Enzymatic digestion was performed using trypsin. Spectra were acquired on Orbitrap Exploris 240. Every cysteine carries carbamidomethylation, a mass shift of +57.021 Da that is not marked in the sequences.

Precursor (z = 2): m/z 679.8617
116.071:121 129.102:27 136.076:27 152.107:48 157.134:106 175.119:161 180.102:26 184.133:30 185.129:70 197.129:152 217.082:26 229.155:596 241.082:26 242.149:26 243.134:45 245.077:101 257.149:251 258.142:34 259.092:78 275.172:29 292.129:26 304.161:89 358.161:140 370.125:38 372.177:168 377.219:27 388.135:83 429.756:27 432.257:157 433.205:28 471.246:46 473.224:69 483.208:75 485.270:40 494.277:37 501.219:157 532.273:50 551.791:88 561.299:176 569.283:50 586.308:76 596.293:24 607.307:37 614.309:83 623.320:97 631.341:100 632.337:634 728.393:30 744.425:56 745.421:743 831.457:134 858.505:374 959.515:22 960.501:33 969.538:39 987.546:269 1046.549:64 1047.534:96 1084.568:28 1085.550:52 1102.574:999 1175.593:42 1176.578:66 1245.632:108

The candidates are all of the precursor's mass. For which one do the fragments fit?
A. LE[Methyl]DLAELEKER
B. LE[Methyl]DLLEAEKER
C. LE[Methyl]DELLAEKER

C, namely LE[Methyl]DELLAEKER. How many b and y ions does each candidate match? 13 for A, 14 for B and 18 for C.

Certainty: good, 90%
Explained peaks:
ion	m/z
y1	175.12
y2	304.16
y3	432.26
y4	561.30
y5	632.34
y6	745.42
y7	858.51
y7^2	429.76
y8	987.55
y8^2	494.28
y9	1102.57
y9^2	551.79
y10	1245.63
y10^2	623.32
b2	257.15
b3	372.18
b4	501.22
b5	614.31
y6-NH3	728.39
y8-H2O	969.54
y8-H2O^2	485.27
y9-H2O	1084.57
y9-NH3	1085.55
b4-H2O	483.21
b5-H2O	596.29
a2	229.16
a4	473.22
a5	586.31
internal LA-CO	157.13
internal LA	185.13
internal DE-CO	217.08
internal E[Methyl]D-H2O	241.08
internal EL	243.13
internal DE	245.08
internal E[Methyl]D	259.09
internal DEL	358.16
internal E[Methyl]DE-H2O	370.13
internal E[Methyl]DE	388.14
internal DELL	471.25